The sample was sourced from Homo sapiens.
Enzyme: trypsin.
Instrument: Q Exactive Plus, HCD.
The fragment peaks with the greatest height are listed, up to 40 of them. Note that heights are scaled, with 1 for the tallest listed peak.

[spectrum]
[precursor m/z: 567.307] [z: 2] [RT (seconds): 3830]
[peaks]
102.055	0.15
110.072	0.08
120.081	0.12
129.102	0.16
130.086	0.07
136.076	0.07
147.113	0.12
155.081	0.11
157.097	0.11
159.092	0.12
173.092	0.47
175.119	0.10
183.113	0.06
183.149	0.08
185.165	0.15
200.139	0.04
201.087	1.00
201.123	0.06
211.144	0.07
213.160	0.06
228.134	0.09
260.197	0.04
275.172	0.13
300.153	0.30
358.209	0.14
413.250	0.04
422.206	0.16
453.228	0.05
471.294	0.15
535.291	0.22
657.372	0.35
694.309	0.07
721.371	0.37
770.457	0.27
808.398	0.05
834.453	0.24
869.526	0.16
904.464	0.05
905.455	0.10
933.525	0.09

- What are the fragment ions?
  147.113 y1 +K; 275.172 y3 +GA; 422.206 y4 +M(+15.99); 535.291 y5 +L; 721.371 y6 +W; 834.453 y7 +L; 933.525 y8 +V; 201.087 b2 +AE; 300.153 b3 +V; 129.102 y1-H2O; 130.086 y1-NH3; 200.139 y2-H2O; 201.123 y2-NH3; 358.209 y4-CH4SO; 471.294 y5-CH4SO; 657.372 y6-CH4SO; 770.457 y7-CH4SO; 869.526 y8-CH4SO; 173.092 a2; 185.165 internal VL-CO; 213.160 internal VL; 102.055 imm(E); 159.092 imm(W)

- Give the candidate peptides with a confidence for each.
  AEVLWLM(+15.99)GAK
Confidence: 99%

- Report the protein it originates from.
  Pre-mRNA-processing factor 6 (PRPF6, O94906), residues 607 to 616.

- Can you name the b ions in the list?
  b2 and b3.